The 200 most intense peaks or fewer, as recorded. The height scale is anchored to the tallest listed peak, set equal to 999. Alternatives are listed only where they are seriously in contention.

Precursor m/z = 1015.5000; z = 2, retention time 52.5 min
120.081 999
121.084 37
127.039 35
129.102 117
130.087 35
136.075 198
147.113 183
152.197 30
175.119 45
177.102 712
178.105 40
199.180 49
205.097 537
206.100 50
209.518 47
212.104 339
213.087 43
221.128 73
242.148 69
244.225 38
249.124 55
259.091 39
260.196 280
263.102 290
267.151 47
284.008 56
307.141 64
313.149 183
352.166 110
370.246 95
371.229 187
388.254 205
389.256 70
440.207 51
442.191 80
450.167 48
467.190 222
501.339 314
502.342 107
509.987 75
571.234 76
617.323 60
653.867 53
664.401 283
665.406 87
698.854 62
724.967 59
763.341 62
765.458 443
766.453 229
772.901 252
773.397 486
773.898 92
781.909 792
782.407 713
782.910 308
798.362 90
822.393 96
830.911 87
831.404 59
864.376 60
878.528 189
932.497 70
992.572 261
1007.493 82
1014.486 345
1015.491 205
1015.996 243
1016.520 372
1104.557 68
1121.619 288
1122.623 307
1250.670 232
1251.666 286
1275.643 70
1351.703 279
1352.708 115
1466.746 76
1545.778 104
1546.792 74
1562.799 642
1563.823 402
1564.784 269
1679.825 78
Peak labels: 120.081 [imm F], 121.084 [imm F M+1], 129.102 [y1-H2O], 130.087 [y1-NH3], 136.075 [imm Y], 147.113 [y1], 177.102 [a2], 178.105 [a2 M+1], 205.097 [b2], 206.100 [b2 M+1], 212.104 [int PN], 213.087 [int DP], 242.148 [int LQ], 259.091 [int EE], 260.196 [y2], 263.102 [int FD], 313.149 [int PNT], 352.166 [b3], 370.246 [y3-H2O], 371.229 [y3-NH3], 388.254 [y3], 389.256 [y3 M+1], 442.191 [int PNTE], 467.190 [b4], 501.339 [y4], 502.342 [y4 M+1], 571.234 [int PNTEE], 617.323 [y10-NH3^2], 664.401 [y5], 665.406 [y5 M+1], 765.458 [y6], 772.901 [y13-H2O^2], 773.397 [y13-NH3^2], 773.898 [y13-NH3^2 M+1], 781.909 [y13^2], 782.407 [y13^2 M+1], 782.910 [y13^2 M+2], 830.911 [y14-NH3^2], 878.528 [y7], 992.572 [y8], 1121.619 [y9], 1122.623 [y9 M+1], 1250.670 [y10], 1251.666 [y10 M+1], 1351.703 [y11], 1352.708 [y11 M+1], 1545.778 [y13-NH3], 1546.792 [y13-NH3 M+1], 1562.799 [y13]
Potential peptides: {"GFFDPNTEENLTYLQLK selected as M+1": 0.90}
Modifications: none
Monoisotopic mass: 2027.9840 Da
Explained intensity: 76%
Source protein: Desmoplakin (DSP, P15924)
Position in protein: 2414-2430
Precursor neutral mass: 2028.985 Da (M+1 peak)

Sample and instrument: The material is from Homo sapiens. Proteins were digested with trypsin. Fragmentation = HCD.